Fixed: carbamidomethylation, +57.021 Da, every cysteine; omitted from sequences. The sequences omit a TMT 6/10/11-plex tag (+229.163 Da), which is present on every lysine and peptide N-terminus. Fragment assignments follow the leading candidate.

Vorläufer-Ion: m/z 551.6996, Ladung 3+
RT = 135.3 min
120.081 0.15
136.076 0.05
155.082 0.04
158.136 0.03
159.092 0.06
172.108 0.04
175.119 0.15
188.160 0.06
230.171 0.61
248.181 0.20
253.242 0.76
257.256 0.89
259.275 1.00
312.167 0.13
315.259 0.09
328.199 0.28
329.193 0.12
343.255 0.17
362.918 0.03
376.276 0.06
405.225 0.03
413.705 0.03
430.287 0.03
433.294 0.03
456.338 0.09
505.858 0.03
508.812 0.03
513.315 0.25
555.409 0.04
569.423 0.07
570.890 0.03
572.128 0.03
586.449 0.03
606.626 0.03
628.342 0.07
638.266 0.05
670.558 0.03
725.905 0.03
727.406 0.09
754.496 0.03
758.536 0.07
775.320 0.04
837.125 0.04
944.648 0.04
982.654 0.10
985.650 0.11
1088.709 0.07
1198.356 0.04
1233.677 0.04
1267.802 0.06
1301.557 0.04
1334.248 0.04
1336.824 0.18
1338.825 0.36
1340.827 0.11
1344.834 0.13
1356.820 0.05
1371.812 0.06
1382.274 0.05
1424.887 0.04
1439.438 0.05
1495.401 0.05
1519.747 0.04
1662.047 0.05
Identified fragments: y1 (175.119), tag ion (230.171), y3-NH3 (312.167), a1 (315.259), y3 (329.193), b1 (343.255), b2 (456.338), y5 (513.315), b3 (569.423), b6 2+ (570.890), y6 (628.342), y7 (727.406)
Proposed peptide: LLIKVDAIPGR
Certainty: confident, 99%
Formula: C71[13C]8H139N17[15N]2O18; Theoretical neutral mass: 1652.0755 Da; Error: +0.9 ppm; Explained intensity: 24%; Cleavages seen: 8 of 10; Precursor neutral mass: 1652.077 Da; Residues whose order the peaks leave open: A7-I8, P9-G10

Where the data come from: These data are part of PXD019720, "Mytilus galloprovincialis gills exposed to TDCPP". The sample under study is from Mytilus galloprovincialis. Mediterranean mussels were exposed for 7 and 28 days to seawater (control), an acetone solvent control, or 10 µg/L of the flame retardant TDCPP, and their gill proteomes were compared. Gill protein pools from the six treatments were labelled with TMT 6-plex, with one pool per treatment in each of three multiplexed experiments. Each experiment was split into eight high-pH reversed-phase fractions. Conditions of this sample: run type: fraction series; material: gills; mixed conditions: control, solvent control (acetone) and TDCPP 10 µg/L at 7 and 28 days; extract: high pH reversed-phase peptide fraction; fraction: fraction 8. Digestion was done with trypsin. Data were collected on LTQ Orbitrap Elite.